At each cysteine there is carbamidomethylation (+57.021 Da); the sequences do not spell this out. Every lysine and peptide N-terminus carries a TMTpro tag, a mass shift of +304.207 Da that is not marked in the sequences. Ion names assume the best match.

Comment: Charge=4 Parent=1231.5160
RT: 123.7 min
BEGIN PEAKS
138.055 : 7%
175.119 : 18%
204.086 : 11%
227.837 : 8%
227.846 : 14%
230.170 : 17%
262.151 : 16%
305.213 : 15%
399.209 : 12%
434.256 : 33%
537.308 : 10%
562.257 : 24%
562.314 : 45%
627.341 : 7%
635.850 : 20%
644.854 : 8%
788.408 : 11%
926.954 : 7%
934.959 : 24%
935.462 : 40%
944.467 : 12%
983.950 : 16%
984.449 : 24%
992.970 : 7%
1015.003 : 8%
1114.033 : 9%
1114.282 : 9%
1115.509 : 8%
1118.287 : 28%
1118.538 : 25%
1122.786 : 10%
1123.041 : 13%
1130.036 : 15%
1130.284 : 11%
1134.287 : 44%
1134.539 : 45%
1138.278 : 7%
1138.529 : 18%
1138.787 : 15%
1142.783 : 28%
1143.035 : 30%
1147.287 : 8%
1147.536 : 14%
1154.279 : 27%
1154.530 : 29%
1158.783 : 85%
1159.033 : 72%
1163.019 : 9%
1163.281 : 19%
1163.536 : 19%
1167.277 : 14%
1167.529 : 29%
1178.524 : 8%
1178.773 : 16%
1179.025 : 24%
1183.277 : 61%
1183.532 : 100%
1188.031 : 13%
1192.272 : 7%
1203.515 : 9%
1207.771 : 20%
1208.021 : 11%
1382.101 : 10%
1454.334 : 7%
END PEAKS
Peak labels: none made
Peptide: no reliable match
Neutral mass: 4922.035 Da

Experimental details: The sample originates from Homo sapiens. Conditions of this sample: method: TMTpro 18-plex, Orbitrap HCD MS2. For digestion, trypsin was used. For these spectra the fragmentation method was HCD.